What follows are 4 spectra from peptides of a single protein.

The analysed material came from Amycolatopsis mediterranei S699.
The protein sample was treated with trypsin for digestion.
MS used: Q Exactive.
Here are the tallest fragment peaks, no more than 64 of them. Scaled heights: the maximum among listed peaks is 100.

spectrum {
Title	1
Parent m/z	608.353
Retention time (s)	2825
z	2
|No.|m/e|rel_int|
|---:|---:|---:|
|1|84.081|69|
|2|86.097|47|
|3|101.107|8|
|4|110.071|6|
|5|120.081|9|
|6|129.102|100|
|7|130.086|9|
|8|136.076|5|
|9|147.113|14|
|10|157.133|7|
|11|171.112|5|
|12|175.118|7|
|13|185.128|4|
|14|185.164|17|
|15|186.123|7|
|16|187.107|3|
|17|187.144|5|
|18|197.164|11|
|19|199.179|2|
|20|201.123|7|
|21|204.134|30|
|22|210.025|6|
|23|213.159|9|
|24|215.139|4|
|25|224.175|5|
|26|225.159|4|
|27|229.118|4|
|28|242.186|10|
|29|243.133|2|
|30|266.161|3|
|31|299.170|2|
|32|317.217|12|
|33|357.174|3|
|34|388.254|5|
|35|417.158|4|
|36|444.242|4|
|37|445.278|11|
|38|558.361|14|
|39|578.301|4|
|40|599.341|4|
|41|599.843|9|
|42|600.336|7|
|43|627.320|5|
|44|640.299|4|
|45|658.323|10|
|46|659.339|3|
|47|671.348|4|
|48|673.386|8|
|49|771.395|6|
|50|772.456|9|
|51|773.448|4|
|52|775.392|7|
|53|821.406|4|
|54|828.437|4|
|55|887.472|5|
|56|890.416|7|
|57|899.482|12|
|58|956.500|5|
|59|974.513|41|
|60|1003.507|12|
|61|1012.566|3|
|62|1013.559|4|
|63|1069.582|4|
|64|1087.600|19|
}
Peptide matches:
#1 KLSDVDLGALGK (prob. 0.99)
Labelled peaks:
147.113: y1
204.134: y2
317.217: y3
388.254: y4
445.278: y5
558.361: y6
673.386: y7
772.456: y8
887.472: y9
974.513: y10
1087.600: y11
242.186: b2
444.242: b4
828.437: b8
899.482: b9
1012.566: b10
1069.582: b11
129.102: y1-H2O
130.086: y1-NH3
186.123: y2-H2O
187.107: y2-NH3
956.500: y10-H2O
224.175: b2-H2O
225.159: b2-NH3
101.107: a1
599.341: precursor-H2O^2+
599.843: precursor-NH3^2+
157.133: int(AL-CO)
171.112: int(LG)
185.128: int(AL)
201.123: int(LS)
229.118: int(DL)
299.170: int(GALG)
357.174: int(DLGA)
417.158: int(SDVD)
84.081: Imm-K-NH3
86.097: Imm-L/I

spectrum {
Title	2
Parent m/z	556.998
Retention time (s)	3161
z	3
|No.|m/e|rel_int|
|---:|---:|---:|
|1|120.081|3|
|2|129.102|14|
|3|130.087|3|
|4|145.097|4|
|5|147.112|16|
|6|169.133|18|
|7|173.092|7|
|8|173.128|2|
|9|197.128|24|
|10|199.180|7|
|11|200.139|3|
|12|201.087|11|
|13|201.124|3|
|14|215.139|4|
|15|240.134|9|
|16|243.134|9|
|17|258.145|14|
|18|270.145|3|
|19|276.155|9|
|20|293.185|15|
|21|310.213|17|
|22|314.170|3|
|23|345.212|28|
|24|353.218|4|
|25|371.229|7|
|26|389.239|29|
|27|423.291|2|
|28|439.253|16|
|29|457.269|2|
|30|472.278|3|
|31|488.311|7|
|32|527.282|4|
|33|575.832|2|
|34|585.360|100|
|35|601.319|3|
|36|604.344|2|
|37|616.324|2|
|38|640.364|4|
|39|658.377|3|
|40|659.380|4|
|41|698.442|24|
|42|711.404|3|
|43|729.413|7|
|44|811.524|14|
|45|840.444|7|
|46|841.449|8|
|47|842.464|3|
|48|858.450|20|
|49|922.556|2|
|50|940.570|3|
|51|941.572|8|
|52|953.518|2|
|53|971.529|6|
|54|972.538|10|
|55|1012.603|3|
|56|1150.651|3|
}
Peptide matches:
#1 EKISSLAELLPVLEK (prob. 0.99)
Labelled peaks:
147.112: y1
276.155: y2
389.239: y3
488.311: y4
585.360: y5
293.185: y5^2+
698.442: y6
811.524: y7
940.570: y8
258.145: b2
371.229: b3
658.377: b6
729.413: b7
858.450: b8
129.102: y1-H2O
130.087: y1-NH3
922.556: y8-H2O
240.134: b2-H2O
353.218: b3-H2O
527.282: b5-H2O
640.364: b6-H2O
711.404: b7-H2O
840.444: b8-H2O
169.133: int(PV-CO)
173.092: int(AE-CO)
173.128: int(IS-CO)
197.128: int(PV)
201.087: int(AE)
201.124: int(IS)
215.139: int(EL-CO)
243.134: int(EL)
310.213: int(LPV)
314.170: int(LAE)
439.253: int(PVLE)

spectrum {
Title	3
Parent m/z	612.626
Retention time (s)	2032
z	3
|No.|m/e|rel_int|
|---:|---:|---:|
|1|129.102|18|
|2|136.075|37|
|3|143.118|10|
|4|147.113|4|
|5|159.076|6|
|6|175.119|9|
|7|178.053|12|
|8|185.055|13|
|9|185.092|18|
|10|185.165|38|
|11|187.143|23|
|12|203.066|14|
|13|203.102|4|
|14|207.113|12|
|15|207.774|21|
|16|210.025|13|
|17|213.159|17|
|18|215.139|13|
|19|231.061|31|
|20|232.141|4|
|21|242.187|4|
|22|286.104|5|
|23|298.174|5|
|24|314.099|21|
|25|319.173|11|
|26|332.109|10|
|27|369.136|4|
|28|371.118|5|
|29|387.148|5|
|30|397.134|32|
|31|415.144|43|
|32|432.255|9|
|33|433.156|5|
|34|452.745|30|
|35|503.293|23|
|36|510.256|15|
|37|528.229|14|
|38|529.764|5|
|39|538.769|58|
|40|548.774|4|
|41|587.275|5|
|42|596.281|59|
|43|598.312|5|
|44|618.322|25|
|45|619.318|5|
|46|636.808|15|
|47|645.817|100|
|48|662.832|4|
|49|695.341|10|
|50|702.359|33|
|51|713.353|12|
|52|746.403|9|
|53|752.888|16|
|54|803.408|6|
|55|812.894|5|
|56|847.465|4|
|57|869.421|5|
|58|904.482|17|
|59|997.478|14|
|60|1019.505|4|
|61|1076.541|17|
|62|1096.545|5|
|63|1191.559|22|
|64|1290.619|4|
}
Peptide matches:
#1 DDTTIVDGDGTKDAISGR (prob. 0.99)
Labelled peaks:
175.119: y1
232.141: y2
319.173: y3
432.255: y4
503.293: y5
618.322: y6
746.403: y7
847.465: y8
904.482: y9
452.745: y9^2+
1019.505: y10
510.256: y10^2+
1076.541: y11
538.769: y11^2+
1191.559: y12
596.281: y12^2+
1290.619: y13
645.817: y13^2+
702.359: y14^2+
752.888: y15^2+
803.408: y16^2+
231.061: b2
332.109: b3
433.156: b4
529.764: y11-H2O^2+
587.275: y12-H2O^2+
636.808: y13-H2O^2+
314.099: b3-H2O
415.144: b4-H2O
528.229: b5-H2O
203.066: a2
159.076: int(GT)
185.092: int(TT-H2O)
185.165: int(IV-CO)
187.143: int(TI-CO)
203.102: int(TT)
213.159: int(IV)
215.139: int(TI)
387.148: int(VDGD)

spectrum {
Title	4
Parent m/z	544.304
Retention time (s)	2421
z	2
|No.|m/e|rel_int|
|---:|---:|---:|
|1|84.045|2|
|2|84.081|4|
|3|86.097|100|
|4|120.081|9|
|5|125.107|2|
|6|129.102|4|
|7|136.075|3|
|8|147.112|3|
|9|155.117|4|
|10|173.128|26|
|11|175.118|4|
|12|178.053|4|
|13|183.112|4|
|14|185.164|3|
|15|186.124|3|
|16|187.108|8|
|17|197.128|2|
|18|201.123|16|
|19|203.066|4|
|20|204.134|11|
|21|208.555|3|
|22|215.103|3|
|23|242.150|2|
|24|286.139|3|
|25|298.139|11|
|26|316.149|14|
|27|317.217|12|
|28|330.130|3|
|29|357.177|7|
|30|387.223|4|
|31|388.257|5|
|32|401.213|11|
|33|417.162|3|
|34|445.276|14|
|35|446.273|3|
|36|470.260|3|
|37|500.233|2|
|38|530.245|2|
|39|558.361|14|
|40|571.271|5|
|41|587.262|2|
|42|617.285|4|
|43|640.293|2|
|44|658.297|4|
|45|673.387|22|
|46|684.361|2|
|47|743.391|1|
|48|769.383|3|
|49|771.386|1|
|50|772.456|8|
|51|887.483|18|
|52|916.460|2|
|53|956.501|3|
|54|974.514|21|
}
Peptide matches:
#1 LSDVDLGALGK (prob. 0.99)
Labelled peaks:
147.112: y1
204.134: y2
317.217: y3
388.257: y4
445.276: y5
558.361: y6
673.387: y7
772.456: y8
887.483: y9
974.514: y10
201.123: b2
316.149: b3
530.245: b5
771.386: b8
129.102: y1-H2O
186.124: y2-H2O
187.108: y2-NH3
956.501: y10-H2O
183.112: b2-H2O
298.139: b3-H2O
173.128: a2
743.391: a8
203.066: int(SD)
215.103: int(DV)
242.150: int(LGA)
286.139: int(DLG)
330.130: int(DVD)
357.177: int(DLGA)
417.162: int(SDVD)
84.081: Imm-K-NH3
86.097: Imm-L/I

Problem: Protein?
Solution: Chaperonin GroEL (groEL, A0A9R0U687).

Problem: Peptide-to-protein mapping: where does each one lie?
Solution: EKISSLAELLPVLEK (223-237), KLSDVDLGALGK (306-317), LSDVDLGALGK (307-317), DDTTIVDGDGTKDAISGR (326-343).

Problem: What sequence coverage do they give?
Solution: Out of 537 residues, 45; that is 8%.